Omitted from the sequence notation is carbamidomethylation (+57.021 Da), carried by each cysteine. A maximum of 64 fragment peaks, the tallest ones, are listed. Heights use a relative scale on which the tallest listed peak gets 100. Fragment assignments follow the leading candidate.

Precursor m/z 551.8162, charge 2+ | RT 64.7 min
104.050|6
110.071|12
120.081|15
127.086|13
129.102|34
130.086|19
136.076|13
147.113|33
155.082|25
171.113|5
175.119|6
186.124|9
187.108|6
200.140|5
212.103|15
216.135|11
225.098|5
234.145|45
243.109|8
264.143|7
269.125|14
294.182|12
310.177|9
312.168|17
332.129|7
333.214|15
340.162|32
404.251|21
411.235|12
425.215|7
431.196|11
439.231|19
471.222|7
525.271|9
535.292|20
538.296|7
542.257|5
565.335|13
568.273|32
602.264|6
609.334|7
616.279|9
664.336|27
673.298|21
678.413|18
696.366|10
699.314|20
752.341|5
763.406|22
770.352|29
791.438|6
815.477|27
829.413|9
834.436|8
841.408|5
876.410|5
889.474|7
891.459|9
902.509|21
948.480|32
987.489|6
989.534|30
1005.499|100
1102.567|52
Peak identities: 110.07 is H immonium | 120.08 is F immonium | 129.10 is y1-H2O | 130.09 is y1-NH3 | 147.11 is y1 | 294.18 is y2 | 425.22 is b4 | 538.30 is b5 | 565.34 is y5 | 609.33 is b6 | 678.41 is y6 | 696.37 is b7 | 791.44 is b8-H2O | 815.48 is y7 | 902.51 is y8 | 989.53 is y9
Best hit: LSSHLASLFK
Certainty: confident
Could also be: n/a
PTMs: none; Formula: C51H83N13O14; Monoisotopic mass: 1101.6182 Da; Share of listed intensity explained: 26%; Residues the ladder does not order: none

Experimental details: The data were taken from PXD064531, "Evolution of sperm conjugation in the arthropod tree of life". Sample details: organism: Cuerna striata; material: spermatostyles (pooled from several males); extract: SDS-PAGE gel slice, in-gel tryptic digest; fraction: gel slice 3. Proteins were proteolysed with trypsin. Acquisition instrument: Orbitrap Fusion Lumos.